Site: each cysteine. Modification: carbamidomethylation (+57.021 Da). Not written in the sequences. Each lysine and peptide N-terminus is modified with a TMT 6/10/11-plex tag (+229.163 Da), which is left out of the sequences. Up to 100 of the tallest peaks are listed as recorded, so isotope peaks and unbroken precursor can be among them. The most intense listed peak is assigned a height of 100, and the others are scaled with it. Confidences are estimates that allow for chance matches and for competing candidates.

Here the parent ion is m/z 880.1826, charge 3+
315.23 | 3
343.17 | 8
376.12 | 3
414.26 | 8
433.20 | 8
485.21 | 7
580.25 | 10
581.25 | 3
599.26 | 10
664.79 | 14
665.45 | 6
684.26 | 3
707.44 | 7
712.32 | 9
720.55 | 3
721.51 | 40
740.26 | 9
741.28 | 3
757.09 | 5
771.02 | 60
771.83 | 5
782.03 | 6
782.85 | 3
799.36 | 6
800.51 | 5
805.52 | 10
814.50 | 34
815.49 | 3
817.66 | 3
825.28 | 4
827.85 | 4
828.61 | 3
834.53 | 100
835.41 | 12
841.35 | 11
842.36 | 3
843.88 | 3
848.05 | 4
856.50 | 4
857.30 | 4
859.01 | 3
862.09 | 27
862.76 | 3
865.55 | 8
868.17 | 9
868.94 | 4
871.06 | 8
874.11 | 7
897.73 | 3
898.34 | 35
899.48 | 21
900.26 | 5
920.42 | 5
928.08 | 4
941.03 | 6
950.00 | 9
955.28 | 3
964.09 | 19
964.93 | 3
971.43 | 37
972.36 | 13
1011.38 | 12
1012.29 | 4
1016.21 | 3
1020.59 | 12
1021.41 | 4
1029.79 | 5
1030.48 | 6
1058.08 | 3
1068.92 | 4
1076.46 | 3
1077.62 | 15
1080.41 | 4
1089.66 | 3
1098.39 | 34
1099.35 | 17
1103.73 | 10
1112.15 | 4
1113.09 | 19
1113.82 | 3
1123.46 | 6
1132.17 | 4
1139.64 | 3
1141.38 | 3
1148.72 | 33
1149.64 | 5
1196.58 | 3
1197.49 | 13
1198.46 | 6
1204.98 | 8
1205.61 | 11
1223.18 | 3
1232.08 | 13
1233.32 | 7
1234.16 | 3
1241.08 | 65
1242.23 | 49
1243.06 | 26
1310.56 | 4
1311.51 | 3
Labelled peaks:
y1 +K	376.12
y2 +G	433.20
y3 +F	580.25
y4 +C	740.26
y5 +T	841.35
y6 +G	898.34
y7 +L	1011.38
y8 +S	1098.39
y9 +V	1197.49
y10 +L	1310.56
y11^2 +K	834.53
y13^2 +GD	920.42
y14^2 +S	964.09
y15^2 +I	1020.59
y16^2 +N	1077.62
y17^2 +A	1113.09
y18^2 +A	1148.72
b1 +L	343.17
b2 +A	414.26
b3 +A	485.21
b4 +N	599.26
b5 +I	712.32
b6 +S	799.36
b7 +G	856.50
b8 +D	971.43
b9^2 +K	664.79
b10^2 +L	721.51
b11^2 +V	771.02
b12^2 +S	814.50
b13^2 +L	871.06
b15^2 +GT	950.00
b17^2 +CF	1103.73
b18^2 +G	1132.17
y8-18	1080.41
b12-18^2	805.52
b13-18^2	862.09
y4 iso1	741.28
y5 iso1	842.36
b8 iso1	972.36
y7 iso1	1012.29
y8 iso1	1099.35
y9 iso1	1198.46
y10 iso1	1311.51
Interpretation: LAANISGDKLVSLGTCFGK
Reliability: secure
Modified residues: only the fixed ones
Formula: C109[13C]12H203N26[15N]3O33S
Calculated monoisotopic mass: 2637.5132 Da
Precursor error: +4.8 ppm
Share of listed intensity explained: 63%
Backbone bonds with an ion: 18 of 18
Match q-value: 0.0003
Protein: 60S ribosome subunit biogenesis protein NIP7 homolog (NIP7, Q9Y221)
Location: 54-72
Measured neutral mass: 2637.526 Da
Order not fixed by the main ion series: none

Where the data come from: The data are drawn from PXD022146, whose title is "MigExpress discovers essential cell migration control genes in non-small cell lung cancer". Derived from Homo sapiens. Recorded for this sample: material: cultured cells (cell lysate); medium: RPMI with 10% FBS. Proteins were proteolysed with trypsin. MS2 spectra: CID, acquired on Orbitrap Fusion Lumos. Low-resolution MS/MS; allow 0.5 m/z on fragment masses.